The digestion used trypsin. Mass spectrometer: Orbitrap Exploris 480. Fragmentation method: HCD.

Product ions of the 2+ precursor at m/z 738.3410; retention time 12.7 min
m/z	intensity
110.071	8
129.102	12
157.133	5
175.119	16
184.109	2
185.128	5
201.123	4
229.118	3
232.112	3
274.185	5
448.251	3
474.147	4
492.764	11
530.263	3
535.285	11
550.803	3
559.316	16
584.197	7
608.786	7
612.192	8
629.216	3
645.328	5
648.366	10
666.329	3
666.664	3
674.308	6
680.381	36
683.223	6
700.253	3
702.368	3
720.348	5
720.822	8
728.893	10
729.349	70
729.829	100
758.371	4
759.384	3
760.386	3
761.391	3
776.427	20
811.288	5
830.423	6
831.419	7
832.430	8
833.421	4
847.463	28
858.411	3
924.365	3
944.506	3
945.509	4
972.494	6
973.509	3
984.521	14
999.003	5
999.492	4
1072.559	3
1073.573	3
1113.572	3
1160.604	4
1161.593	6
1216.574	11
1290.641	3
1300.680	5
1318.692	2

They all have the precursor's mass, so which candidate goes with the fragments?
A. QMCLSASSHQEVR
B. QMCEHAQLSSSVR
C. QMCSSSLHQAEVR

Answer B: QMCEHAQLSSSVR.

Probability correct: 99%
Labelled peaks: 110.071 imm. H; 175.119 y1; 201.123 int(LS); 232.112 a2; 274.185 y2; 448.251 y4; 474.147 b4-H2O; 492.764 y9^2; 535.285 y5; 608.786 y11^2; 612.192 b5-NH3; 629.216 b5; 648.366 y6; 674.308 y12^2; 683.223 b6-NH3; 700.253 b6; 729.829 prec-NH3^2; 776.427 y7; 811.288 b7-NH3; 847.463 y8; 924.365 b8-NH3; 984.521 y9; 1113.572 y10; 1216.574 y11